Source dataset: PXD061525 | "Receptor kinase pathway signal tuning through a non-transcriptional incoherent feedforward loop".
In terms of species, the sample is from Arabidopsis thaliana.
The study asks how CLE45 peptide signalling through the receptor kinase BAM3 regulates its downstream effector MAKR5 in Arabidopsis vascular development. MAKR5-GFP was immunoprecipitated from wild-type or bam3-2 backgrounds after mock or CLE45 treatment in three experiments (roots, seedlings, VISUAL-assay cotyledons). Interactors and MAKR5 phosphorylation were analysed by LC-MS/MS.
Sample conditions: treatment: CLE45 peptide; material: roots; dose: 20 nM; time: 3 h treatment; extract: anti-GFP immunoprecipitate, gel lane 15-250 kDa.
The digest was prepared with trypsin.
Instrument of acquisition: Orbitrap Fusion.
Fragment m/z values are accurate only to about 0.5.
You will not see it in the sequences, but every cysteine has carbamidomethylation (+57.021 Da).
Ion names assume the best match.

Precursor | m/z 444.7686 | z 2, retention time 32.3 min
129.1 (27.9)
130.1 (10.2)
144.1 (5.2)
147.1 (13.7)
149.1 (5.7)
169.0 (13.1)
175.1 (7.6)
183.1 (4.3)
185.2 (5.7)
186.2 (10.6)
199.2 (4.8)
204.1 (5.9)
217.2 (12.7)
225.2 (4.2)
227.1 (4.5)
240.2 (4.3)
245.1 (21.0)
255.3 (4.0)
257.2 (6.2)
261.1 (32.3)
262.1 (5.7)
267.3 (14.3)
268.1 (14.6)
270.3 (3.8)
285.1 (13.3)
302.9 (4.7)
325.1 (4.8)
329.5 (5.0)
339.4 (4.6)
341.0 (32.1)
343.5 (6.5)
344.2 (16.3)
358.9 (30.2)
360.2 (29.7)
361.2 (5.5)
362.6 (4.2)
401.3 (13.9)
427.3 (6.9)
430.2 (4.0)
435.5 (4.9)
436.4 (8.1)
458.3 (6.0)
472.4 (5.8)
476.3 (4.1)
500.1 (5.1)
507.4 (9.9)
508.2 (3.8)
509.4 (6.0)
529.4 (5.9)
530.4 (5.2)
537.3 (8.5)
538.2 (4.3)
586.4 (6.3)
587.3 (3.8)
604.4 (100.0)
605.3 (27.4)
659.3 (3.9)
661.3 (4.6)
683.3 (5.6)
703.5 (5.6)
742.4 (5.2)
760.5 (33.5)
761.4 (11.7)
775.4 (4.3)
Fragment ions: y1-H2O (129.1) | y1 (147.1) | b2-NH3 (169.0) | b2 (186.2) | y2 (204.1) | a3 (257.2) | y3 (261.1) | b3-H2O (267.3) | b3-NH3 (268.1) | b3 (285.1) | y4 (360.2) | y4 iso1 (361.2) | y5 (507.4) | y5 iso1 (508.2) | b5 (529.4) | y6-H2O (586.4) | y6 (604.4) | y6 iso1 (605.3) | y7 (703.5) | y8 (760.5) | y8 iso1 (761.4)
Top hit: KGVPFVGGK, confident
PTMs: none; Error: -0.3 ppm; Explained intensity: 55%; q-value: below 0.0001; Observed mass: 887.523 Da